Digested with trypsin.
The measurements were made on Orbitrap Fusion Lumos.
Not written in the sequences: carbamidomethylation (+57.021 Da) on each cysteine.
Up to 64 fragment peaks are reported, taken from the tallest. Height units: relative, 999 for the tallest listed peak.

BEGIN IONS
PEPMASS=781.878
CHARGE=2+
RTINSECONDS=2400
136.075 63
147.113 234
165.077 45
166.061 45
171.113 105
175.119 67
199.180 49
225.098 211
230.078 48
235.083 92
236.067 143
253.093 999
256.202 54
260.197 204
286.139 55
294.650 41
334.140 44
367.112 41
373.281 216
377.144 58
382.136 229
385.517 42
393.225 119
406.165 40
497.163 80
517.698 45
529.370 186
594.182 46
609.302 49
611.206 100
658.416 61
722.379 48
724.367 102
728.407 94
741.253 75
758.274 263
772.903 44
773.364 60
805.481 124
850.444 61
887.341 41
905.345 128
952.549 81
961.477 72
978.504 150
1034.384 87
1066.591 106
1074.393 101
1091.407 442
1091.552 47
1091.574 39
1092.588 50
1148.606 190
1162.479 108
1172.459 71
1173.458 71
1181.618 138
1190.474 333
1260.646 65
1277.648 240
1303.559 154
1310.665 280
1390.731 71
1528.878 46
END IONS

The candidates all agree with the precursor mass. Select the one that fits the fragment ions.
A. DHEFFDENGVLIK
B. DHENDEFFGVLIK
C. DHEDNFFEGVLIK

Option C, DHEDNFFEGVLIK. Matches among the b and y ions: 14 for A, 16 for B and 22 for C.

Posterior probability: 99%
Ions assigned: y1 at 147.113, a2 at 225.098, DN internal at 230.078, b2-H2O at 235.083, b2 at 253.093, y2 at 260.197, EGV internal at 286.139, FEG internal at 334.140, y3 at 373.281, DNF internal at 377.144, b3 at 382.136, b4 at 497.163, b8^2+ at 517.698, y5 at 529.370, b5-NH3 at 594.182, b5 at 611.206, y6 at 658.416, y12^2+ at 724.367, b6-NH3 at 741.253, b6 at 758.274, p-NH3^2+ at 773.364, y7 at 805.481, b7 at 905.345, y8 at 952.549, b8 at 1034.384, y9 at 1066.591, b9 at 1091.407, a10 at 1162.479, b10-H2O at 1172.459, b10-NH3 at 1173.458, y10 at 1181.618, b10 at 1190.474, b11 at 1303.559, y11 at 1310.665